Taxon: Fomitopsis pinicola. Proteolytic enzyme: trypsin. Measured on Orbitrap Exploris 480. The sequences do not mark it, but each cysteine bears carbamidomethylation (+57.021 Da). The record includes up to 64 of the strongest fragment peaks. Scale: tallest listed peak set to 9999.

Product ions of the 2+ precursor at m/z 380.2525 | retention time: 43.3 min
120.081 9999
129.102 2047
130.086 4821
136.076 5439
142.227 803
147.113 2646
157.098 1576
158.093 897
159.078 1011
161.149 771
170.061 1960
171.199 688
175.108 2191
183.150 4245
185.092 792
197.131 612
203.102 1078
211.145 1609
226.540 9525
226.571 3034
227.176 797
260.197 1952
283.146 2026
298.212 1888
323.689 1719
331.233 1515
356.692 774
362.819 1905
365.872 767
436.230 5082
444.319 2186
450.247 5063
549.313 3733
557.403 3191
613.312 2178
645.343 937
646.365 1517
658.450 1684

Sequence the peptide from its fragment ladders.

The neutral mass of the precursor (m/z 380.2525, 2+) is 758.490 Da.

y ladder (C-terminus first), start = water + proton (19.018):
y1 147.113: +128.095 = K
y2 260.197: +113.084 = L/I
y3 331.233: +71.036 = A
y4 444.319: +113.086 = L/I
y5 557.403: +113.084 = L/I
y6 658.450: +101.047 = T
Going from the last y ion to the whole peptide (MH+): 101.05 = T

Matched to TTLLALK, 758.490 Da calc. These steps cannot tell L from I.

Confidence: 99%
Assigned peaks: 130.086: y1-NH3 | 557.403: y5 | 147.113: y1 | 175.108: a2 | 444.319: y4 | 129.102: y1-H2O | 260.197: y2 | 298.212: int LLA | 658.450: y6 | 331.233: y3 | 203.102: b2 | 185.092: b2-H2O